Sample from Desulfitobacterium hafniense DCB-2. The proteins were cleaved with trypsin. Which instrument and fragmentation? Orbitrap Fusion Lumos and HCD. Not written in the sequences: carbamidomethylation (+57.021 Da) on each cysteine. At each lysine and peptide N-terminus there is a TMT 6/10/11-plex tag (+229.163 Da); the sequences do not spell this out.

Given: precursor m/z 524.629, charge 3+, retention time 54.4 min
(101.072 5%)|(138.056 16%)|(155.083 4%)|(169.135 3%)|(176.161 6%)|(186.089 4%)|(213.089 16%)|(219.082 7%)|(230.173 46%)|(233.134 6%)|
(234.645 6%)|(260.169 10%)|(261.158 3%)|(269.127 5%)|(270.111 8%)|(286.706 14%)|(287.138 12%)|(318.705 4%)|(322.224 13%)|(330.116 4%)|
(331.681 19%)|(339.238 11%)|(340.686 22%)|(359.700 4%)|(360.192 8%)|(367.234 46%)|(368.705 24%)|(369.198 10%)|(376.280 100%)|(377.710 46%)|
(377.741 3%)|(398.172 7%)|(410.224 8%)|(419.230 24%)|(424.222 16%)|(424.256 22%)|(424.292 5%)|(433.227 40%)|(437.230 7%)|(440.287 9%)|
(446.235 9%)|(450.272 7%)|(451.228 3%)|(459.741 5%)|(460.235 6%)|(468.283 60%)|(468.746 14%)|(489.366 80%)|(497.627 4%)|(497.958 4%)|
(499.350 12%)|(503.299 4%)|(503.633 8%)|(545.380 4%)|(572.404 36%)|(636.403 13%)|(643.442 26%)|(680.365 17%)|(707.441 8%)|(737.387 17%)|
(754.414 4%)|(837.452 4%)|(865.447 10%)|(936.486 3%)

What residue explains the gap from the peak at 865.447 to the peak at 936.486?
With a residue mass of 71.037, alanine (A) matches the gap of 71.039.

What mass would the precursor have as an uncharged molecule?
It is 1570.865 Da, since (m/z − 1.00728) × 3 gives that value.

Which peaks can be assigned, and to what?
101.072 imm(Q), 186.089 int(GQ), 213.089 int(PD), 219.082 int(AM[Oxidation]), 230.173 tag ion, 234.645 b2++, 270.111 int(PDG), 286.706 y3-CH4SO++, 318.705 y3++, 331.681 b4-H2O++, 339.238 a1+, 340.686 b4++, 360.192 b5-H2O++, 367.234 b1+, 369.198 b5++, 376.280 y1+, 398.172 int(PDGQ), 424.222 b6-H2O++, 433.227 b6++, 440.287 a2+, 450.272 b2-H2O+, 459.741 b7-H2O++, 460.235 b7-NH3++, 468.283 b2+, 468.746 b7++, 489.366 y2+, 503.299 prec-CH4SO+++, 572.404 y3-CH4SO+, 636.403 y3+, 643.442 y4-CH4SO+, 680.365 b4+, 707.441 y4+, 737.387 b5+, 837.452 a6+, 865.447 b6+, 936.486 b7+

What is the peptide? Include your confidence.
HTPDGQAM[Oxidation]LK (99%)

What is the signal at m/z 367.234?
m/z 367.234 is assigned as b1+, that is, the first residue (H), charge 1+.

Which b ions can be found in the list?
b1, b2, b4, b5, b6 and b7.

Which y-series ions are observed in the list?
y1, y2, y3 and y4.

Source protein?
GMP synthase [glutamine-hydrolyzing] (guaA, B8FNW7), residues 174 to 183.